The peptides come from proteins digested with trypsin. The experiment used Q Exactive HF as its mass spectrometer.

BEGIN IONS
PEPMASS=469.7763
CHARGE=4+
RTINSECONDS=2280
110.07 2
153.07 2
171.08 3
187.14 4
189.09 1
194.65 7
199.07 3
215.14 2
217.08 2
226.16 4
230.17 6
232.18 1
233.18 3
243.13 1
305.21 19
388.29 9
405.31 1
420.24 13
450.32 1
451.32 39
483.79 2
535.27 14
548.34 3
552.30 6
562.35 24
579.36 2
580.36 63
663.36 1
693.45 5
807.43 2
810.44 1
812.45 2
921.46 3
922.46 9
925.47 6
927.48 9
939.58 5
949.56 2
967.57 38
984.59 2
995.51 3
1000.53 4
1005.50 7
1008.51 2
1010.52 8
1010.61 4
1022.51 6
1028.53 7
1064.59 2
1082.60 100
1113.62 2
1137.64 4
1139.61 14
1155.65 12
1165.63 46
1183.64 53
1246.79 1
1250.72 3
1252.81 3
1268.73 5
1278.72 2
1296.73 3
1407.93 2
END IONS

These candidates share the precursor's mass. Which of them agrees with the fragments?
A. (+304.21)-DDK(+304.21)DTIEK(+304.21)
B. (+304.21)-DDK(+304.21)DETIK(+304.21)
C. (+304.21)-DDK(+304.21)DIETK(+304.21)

The answer is A. Matching the b and y ions to the spectrum gives 10 for A, 6 for B and 6 for C.

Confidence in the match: 99%
Assigned peaks:
m/z 451.32: y1
m/z 226.16: y1^2
m/z 580.36: y2
m/z 693.45: y3
m/z 420.24: b1
m/z 535.27: b2
m/z 967.57: b3
m/z 1082.60: b4
m/z 1183.64: b5
m/z 1296.73: b6
m/z 562.35: y2-18
m/z 949.56: b3-18
m/z 1064.59: b4-18
m/z 1165.63: b5-18
m/z 1278.72: b6-18
m/z 939.58: a3
m/z 1155.65: a5
m/z 1268.73: a6
m/z 187.14: internal TI-28
m/z 189.09: internal DT-28
m/z 199.07: internal DT-18
m/z 215.14: internal TI
m/z 217.08: internal DT
m/z 243.13: internal IE
m/z 548.34: internal DK(+304.21)
m/z 663.36: internal DK(+304.21)D
m/z 305.21: intact tag